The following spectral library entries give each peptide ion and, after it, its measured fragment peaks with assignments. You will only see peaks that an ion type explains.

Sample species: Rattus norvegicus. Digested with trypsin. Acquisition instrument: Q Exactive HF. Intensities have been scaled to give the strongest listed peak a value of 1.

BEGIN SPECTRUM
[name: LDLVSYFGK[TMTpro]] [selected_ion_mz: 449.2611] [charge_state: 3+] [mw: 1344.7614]
m/z        INTENSITY  assignment
================================
120.081    1.000      Imm-F
136.076    0.264      Imm-Y
177.102    0.014      internal FG-CO
185.165    0.034      internal LV-CO
187.108    0.015      internal VS
201.123    0.063      a2
205.097    0.024      internal FG
213.160    0.020      internal LV
223.108    0.048      internal SY-CO
226.164    0.046      y1²⁺
229.118    0.095      b2
251.103    0.029      internal SY
282.181    0.024      internal LVS-H2O
300.192    0.016      internal LVS
305.214    0.046      tag ion
328.187    0.017      internal DLV
342.202    0.056      b3
415.219    0.014      internal DLVS
451.320    0.119      y1
508.341    0.542      y2
510.292    0.014      b5-H2O
655.410    0.105      y3
905.506    0.015      y5
END SPECTRUM
Confidence in the match: secure, 99%

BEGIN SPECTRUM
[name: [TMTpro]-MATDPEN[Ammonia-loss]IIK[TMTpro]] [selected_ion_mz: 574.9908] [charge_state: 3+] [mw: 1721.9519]
m/z        INTENSITY  assignment
================================
185.092    0.017      internal DP-CO
199.108    0.073      internal PE-CO
213.087    0.014      internal DP
217.082    0.012      internal TD
227.103    0.116      internal PE
305.215    0.099      tag ion
324.119    0.030      internal PEN[Ammonia-loss]
342.129    0.042      internal DPE
408.260    0.027      a1
436.255    0.182      b1
437.203    0.015      internal PEN[Ammonia-loss]I
451.320    0.531      y1
479.297    0.019      a2
507.292    0.150      b2
546.394    0.020      y2-H2O
550.286    0.012      internal PEN[Ammonia-loss]II
564.404    0.119      y2
580.342    0.018      a3
590.329    0.101      b3-H2O
608.339    0.114      b3
677.488    0.016      y3
705.356    0.120      b4-H2O
723.367    1.000      b4
774.504    0.022      y4
885.538    0.013      y5-H2O
903.547    0.029      y5
921.469    0.023      a6
931.451    0.034      b6-H2O
949.462    0.093      b6
1000.601   0.029      y6
1018.484   0.015      a7
1046.481   0.026      b7
1159.563   0.016      b8
END SPECTRUM
Confidence in the match: probable, 90%

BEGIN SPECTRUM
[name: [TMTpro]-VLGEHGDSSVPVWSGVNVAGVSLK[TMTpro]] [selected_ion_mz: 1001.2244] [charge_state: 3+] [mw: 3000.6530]
m/z        INTENSITY  assignment
================================
110.071    0.112      Imm-H
159.092    0.104      Imm-W
169.134    0.066      internal VP-CO
186.124    0.033      internal VN-CO
197.129    0.077      internal VP
214.119    0.039      internal VN
305.215    0.087      tag ion
383.208    0.058      internal PVW
404.283    0.089      b1
451.320    0.343      y1
470.239    0.047      internal PVWS
517.367    0.059      b2
527.261    0.038      internal PVWSG
564.404    0.174      y2
574.389    0.035      b3
651.437    0.544      y3
703.432    0.208      b4
750.506    0.124      y4
807.526    0.520      y5
840.493    0.216      b5
878.563    0.598      y6
897.512    0.065      b6
977.632    0.129      y7
1012.537   0.402      b7
1013.022   0.063      b17²⁺
1071.577   0.044      a8
1081.559   0.104      b8-H2O
1091.675   0.236      y8
1099.572   0.304      b8
1158.609   0.102      a9
1168.592   0.749      b9-H2O
1186.602   0.397      b9
1247.767   0.100      y10
1257.679   0.371      a10
1267.661   1.000      b10-H2O
1285.671   0.963      b10
1334.796   0.115      y11
1364.716   0.056      b11-H2O
1382.725   0.128      b11
1453.798   0.116      a12
1481.797   0.405      b12
1520.880   0.053      y12
1639.877   0.072      a13
1667.874   0.092      b13
1717.000   0.074      y14
1736.898   0.051      b14-H2O
1754.902   0.096      b14
1793.912   0.109      b15-H2O
1811.926   0.156      b15
1910.995   0.074      b16
2124.102   0.059      b18
END SPECTRUM
Confidence in the match: secure, 99%

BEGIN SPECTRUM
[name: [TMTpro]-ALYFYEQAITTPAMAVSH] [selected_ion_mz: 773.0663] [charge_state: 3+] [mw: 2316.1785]
m/z        INTENSITY  assignment
================================
110.071    0.051      Imm-H
120.081    0.276      Imm-F
136.076    0.598      Imm-Y
141.102    0.018      internal PA-CO
156.077    0.099      y1
169.097    0.045      internal PA
172.108    0.018      internal QA-CO
197.128    0.015      internal IT-H2O
199.108    0.016      internal TP
200.103    0.023      internal QA
215.139    0.018      internal IT
225.098    0.033      y2-H2O
240.098    0.083      internal EQ-H2O
243.109    0.120      y2
258.108    0.040      internal EQ
265.118    0.030      internal YE-CO
283.144    0.045      internal YF-CO
293.113    0.111      internal YE
300.138    0.059      internal PAM
305.214    0.031      tag ion
311.138    0.039      internal YF
342.177    0.073      y3
348.257    0.029      a1
371.175    0.110      internal PAMA
376.252    0.101      b1
389.183    0.022      internal MAVS
413.214    0.058      y4
421.171    0.041      internal YEQ
440.180    0.022      internal FYE
470.243    0.058      internal PAMAV
489.336    0.205      b2
544.255    0.038      y5
557.275    0.032      internal PAMAVS
615.290    0.022      y6
624.405    0.043      a3
652.400    0.520      b3
694.333    0.018      y7-H2O
712.344    0.240      y7
799.467    1.000      b4
813.392    0.070      y8
914.439    0.120      y9
934.537    0.059      a5
962.531    0.350      b5
1027.524   0.072      y10
1063.581   0.029      a6
1091.574   0.247      b6
1098.560   0.034      y11
1219.633   0.051      b7
1290.670   0.110      b8
END SPECTRUM
Confidence in the match: secure, 99%